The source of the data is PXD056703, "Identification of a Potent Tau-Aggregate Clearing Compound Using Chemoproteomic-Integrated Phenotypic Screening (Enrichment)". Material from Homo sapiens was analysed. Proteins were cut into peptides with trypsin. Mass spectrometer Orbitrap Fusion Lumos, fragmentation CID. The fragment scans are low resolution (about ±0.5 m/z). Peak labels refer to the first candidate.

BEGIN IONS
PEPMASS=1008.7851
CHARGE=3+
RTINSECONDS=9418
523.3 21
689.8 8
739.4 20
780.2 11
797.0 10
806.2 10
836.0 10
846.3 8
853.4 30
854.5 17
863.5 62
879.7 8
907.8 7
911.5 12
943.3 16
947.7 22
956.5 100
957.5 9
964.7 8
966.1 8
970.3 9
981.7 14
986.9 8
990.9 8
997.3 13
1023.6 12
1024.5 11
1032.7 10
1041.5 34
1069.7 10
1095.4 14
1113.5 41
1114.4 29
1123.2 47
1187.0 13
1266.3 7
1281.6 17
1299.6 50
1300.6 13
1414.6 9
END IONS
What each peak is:
523.3 y2
739.4 y4
780.2 b6
797.0 y12-H2O(2+)
806.2 y12(2+) or b13-H2O(2+)
853.4 y5
854.5 y5 13C
863.5 y13(2+)
943.3 b7
956.5 y14(2+)
1023.6 y7
1032.7 y16-H2O(2+)
1041.5 y16(2+)
1095.4 b9-H2O
1113.5 b9
1114.4 b9 13C
1123.2 y17(2+)
1187.0 b20(2+)
1299.6 b10
1300.6 b10 13C
1414.6 b11
Assignment: WDEDSFYGLWDTNDEQGLNSEFK[+229.1629] [fairly high]
Mods: a TMT 6/10/11-plex tag on K23
Chemical formula: C133[13C]4H187N30[15N]O47
Precursor mass error: +1.1 ppm
Intensity explained: 74%
Cleavages seen: 10 of 22
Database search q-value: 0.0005
Protein match: YLP motif-containing protein 1 (YLPM1, P49750)
Protein positions: 1574-1596
Residues the ladder does not order: W1-F6, G8-L9, T12-Q16, G17-L18, F22-K23